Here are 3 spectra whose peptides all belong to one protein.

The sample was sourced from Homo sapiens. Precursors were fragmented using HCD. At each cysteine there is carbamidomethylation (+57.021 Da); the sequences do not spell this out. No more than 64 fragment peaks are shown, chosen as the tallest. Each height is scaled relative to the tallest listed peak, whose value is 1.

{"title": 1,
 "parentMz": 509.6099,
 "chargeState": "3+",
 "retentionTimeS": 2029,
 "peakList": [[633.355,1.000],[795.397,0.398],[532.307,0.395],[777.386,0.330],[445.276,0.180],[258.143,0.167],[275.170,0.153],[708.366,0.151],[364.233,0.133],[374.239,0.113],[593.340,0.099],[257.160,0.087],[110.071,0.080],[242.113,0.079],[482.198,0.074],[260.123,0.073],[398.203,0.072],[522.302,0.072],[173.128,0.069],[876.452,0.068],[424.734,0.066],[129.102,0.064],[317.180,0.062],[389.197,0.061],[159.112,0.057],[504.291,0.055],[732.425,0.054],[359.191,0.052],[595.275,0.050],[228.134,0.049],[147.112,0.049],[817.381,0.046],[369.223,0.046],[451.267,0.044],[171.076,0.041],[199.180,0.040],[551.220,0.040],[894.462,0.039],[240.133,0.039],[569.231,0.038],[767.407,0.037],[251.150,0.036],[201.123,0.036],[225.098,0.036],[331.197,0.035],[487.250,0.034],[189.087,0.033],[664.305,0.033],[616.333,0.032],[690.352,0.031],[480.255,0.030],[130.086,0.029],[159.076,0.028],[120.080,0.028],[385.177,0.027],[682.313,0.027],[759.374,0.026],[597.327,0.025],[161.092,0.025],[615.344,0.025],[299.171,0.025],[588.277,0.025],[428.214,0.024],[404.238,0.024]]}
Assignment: ILHSAADSVTSAVQK, confident, 99%
Peak assignments:
y1 +K	147.112
y2 +Q	275.170
y3 +V	374.239
y4 +A	445.276
y5 +S	532.307
y6 +T	633.355
y6(2+)	317.180
y7 +V	732.425
b3 +ILH	364.233
b4 +S	451.267
b5 +A	522.302
b6 +A	593.340
b7 +D	708.366
b8 +S	795.397
b8(2+)	398.203
b9 +V	894.462
y1-H2O	129.102
y1-NH3	130.086
y2-H2O	257.160
y2-NH3	258.143
y6-H2O	615.344
y6-NH3	616.333
b5-H2O	504.291
b7-H2O	690.352
b8-H2O	777.386
b8-H2O(2+)	389.197
b9-H2O	876.452
a2	199.180
a8	767.407
int. SA	159.076
int. TS-CO	161.092
int. TS-H2O	171.076
int. VT-CO	173.128
int. TS	189.087
int. VT	201.123
int. HS	225.098
int. VQ	228.134
int. TSA-H2O	242.113
int. LH	251.150
int. TSA	260.123
int. AVQ	299.171
int. VTSA	359.191
imm. H	110.071

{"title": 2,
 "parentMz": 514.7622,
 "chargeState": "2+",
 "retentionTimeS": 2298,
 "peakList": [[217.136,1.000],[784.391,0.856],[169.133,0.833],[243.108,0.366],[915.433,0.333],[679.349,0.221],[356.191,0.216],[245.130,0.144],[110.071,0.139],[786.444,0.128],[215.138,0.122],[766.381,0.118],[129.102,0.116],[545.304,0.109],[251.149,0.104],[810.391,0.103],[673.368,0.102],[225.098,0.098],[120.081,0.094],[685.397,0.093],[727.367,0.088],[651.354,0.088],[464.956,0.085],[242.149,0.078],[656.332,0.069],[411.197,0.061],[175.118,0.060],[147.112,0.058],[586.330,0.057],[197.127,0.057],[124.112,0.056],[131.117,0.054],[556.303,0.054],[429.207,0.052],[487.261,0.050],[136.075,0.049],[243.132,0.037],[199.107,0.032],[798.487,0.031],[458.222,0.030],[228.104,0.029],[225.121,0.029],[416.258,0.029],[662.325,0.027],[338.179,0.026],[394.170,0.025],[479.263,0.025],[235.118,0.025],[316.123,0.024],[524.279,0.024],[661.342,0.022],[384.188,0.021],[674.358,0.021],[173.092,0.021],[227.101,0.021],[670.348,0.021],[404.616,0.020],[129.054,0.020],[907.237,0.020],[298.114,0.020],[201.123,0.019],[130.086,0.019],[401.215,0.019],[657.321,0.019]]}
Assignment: IMGGNSILHS, confident, 99%
Peak assignments:
y2 +HS	243.108
y3 +L	356.191
y5 +SI	556.303
y6 +N	670.348
y7 +G	727.367
y8 +G	784.391
y9 +M	915.433
y9(2+)	458.222
b2 +IM	245.130
y2-H2O	225.098
y3-H2O	338.179
y8-H2O	766.381
y8-NH3(2+)	384.188
a2	217.136
int. SI	201.123
int. LH	251.149
int. GGNS	316.123
imm. H	110.071

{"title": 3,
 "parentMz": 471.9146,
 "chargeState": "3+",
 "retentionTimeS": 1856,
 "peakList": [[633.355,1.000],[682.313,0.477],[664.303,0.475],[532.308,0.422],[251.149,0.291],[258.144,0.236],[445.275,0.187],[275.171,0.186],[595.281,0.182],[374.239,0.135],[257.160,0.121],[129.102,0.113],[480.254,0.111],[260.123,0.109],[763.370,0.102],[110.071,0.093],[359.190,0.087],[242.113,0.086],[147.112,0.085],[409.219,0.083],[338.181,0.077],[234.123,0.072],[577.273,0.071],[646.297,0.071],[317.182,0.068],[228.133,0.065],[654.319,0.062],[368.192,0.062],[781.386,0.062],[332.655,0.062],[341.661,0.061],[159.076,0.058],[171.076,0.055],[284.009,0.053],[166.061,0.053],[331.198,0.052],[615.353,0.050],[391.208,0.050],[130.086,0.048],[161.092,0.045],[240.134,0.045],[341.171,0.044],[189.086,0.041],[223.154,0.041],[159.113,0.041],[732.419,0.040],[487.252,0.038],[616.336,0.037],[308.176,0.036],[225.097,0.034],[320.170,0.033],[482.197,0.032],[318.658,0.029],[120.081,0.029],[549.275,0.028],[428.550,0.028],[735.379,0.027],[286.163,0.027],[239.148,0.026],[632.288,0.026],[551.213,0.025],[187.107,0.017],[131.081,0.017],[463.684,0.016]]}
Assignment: LHSAADSVTSAVQK, confident, 99%
Peak assignments:
y1 +K	147.112
y2 +Q	275.171
y3 +V	374.239
y4 +A	445.275
y5 +S	532.308
y6 +T	633.355
y6(2+)	317.182
y7 +V	732.419
b2 +LH	251.149
b3 +S	338.181
b4 +A	409.219
b5 +A	480.254
b6 +D	595.281
b7 +S	682.313
b7(2+)	341.661
b8 +V	781.386
y1-H2O	129.102
y1-NH3	130.086
y2-H2O	257.160
y2-NH3	258.144
y6-H2O(2+)	308.176
b3-H2O	320.170
b4-H2O	391.208
b6-H2O	577.273
b7-H2O	664.303
b7-H2O(2+)	332.655
b8-H2O	763.370
a2	223.154
a7	654.319
int. SA-CO	131.081
int. SA	159.076
int. SV-CO	159.113
int. TS-CO	161.092
int. TS-H2O	171.076
int. SV	187.107
int. TS	189.086
int. HS	225.097
int. VQ	228.133
int. TSA-H2O	242.113
int. TSA	260.123
int. VTSA	359.190
imm. H	110.071

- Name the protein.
  Syntaxin-binding protein 6 (STXBP6, Q8NFX7).

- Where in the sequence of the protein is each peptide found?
  IMGGNSILHS (148-157), ILHSAADSVTSAVQK (154-168), LHSAADSVTSAVQK (155-168).

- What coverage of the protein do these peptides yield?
  The protein has 210 residues and they cover 21 of them (10%).